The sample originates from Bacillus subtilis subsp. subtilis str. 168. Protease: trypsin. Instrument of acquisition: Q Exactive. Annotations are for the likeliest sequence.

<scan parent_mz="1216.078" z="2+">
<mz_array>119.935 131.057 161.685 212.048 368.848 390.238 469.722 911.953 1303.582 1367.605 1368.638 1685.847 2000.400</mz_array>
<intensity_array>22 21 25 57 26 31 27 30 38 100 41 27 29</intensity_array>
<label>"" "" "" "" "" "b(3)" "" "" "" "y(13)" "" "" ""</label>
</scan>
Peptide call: ILYANTQLM[Oxidation]PDATISSSETGM[Oxidation]R (0.60)
Observed mass: 2430.141 Da